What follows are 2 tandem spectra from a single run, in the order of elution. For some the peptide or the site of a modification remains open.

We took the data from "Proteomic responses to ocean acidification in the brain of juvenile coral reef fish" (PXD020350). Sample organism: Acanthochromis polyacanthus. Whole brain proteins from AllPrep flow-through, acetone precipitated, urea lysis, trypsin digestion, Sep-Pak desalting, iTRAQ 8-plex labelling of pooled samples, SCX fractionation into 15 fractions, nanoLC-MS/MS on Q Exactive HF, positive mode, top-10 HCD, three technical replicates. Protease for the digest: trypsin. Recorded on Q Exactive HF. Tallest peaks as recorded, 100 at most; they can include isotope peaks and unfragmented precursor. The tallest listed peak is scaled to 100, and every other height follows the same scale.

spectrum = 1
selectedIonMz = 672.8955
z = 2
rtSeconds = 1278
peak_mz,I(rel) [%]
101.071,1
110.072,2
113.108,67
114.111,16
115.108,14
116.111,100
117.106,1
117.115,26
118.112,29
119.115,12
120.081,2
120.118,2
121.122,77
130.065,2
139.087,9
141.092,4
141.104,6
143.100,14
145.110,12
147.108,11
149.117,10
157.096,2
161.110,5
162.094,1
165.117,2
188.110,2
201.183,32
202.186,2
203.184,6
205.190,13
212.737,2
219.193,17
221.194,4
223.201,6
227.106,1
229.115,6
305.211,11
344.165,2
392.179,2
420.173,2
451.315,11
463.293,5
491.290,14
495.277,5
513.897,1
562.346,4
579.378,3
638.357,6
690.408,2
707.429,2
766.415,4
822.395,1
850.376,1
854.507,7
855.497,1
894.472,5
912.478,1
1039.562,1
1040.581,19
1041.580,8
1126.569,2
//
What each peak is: none
Proposed peptide: no reliable match

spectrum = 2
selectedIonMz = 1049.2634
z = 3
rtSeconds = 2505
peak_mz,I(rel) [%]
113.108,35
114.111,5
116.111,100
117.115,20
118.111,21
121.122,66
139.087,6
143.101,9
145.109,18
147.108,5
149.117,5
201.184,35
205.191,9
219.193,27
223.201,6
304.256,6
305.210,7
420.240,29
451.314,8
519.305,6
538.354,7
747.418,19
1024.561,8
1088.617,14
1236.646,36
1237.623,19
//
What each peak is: none
Proposed peptide: unknown